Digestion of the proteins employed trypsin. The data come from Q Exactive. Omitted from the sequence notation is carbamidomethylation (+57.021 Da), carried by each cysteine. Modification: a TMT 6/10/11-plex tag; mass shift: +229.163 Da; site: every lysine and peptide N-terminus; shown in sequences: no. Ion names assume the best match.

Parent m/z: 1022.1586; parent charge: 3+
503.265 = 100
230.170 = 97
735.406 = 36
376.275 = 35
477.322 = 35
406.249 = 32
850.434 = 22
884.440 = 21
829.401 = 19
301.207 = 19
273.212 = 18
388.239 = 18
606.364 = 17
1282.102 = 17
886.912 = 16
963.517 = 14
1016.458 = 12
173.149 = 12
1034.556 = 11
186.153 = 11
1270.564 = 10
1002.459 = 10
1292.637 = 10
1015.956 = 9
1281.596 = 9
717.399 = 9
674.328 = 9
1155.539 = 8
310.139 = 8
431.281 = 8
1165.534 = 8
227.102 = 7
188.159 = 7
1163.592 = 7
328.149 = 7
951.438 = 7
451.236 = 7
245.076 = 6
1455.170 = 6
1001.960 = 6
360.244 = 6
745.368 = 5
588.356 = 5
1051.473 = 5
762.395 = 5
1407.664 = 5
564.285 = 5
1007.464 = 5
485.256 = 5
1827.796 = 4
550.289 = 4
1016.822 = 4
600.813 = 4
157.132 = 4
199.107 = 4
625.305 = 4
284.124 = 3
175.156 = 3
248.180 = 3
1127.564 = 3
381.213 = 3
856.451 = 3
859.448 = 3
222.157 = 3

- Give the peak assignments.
  internal-PE-CO 199.107, internal-PE 227.102, whole tag 230.170, internal-DE 245.076, a1 273.212, b1 301.207, internal-PET-H2O 310.139, internal-PET 328.149, a2 360.244, y1 376.275, b2 388.239, b7++ 451.236, y2 477.322, b3-H2O 485.256, b3 503.265, b9++ 564.285, y3-H2O 588.356, y3 606.364, b5 674.328, y4-H2O 717.399, y4 735.406, b6 745.368, b14++ 829.401, y5 850.434, b7-NH3 884.440, b15++ 886.912, b16++ 951.438, y6 963.517, b17++ 1015.956, b17++ M+1 1016.458, y7 1034.556, b18++ 1051.473, b9 1127.564, y8 1163.592, b20++ 1165.534, y21++ 1281.596, y21++ M+1 1282.102, y9 1292.637, y10 1407.664

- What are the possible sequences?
  ASN(deam)GNARPETVTNDDEEALDEETK (0.99)